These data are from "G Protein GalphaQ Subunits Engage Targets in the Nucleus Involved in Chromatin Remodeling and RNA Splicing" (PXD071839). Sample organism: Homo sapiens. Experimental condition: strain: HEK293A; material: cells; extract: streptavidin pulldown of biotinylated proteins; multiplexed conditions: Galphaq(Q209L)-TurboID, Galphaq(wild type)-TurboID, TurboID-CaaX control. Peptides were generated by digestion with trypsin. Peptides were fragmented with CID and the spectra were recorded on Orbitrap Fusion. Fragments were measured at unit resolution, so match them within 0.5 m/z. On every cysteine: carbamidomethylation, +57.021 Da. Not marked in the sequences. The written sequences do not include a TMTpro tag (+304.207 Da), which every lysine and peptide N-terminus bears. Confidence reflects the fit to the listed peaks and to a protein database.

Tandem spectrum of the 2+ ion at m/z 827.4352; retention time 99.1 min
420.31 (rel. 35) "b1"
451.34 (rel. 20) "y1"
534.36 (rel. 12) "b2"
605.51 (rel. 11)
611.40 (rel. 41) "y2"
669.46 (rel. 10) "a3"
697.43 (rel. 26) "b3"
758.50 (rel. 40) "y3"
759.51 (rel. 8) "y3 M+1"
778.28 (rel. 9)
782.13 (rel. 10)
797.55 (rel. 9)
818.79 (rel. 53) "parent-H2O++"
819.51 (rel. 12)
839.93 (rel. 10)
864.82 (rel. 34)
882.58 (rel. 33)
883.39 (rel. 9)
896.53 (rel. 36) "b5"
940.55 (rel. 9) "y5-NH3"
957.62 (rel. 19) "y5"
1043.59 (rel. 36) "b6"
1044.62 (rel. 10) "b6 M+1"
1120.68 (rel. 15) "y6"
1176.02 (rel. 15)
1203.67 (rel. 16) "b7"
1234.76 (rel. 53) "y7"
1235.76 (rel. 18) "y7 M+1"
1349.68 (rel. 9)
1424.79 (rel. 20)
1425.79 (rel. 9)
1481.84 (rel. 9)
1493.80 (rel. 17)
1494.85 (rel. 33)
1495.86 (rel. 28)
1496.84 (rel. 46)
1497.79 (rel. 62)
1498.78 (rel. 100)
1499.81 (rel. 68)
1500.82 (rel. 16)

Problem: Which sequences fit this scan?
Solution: DNYQAFCK
Estimated confidence: 0.99
Competing matches: -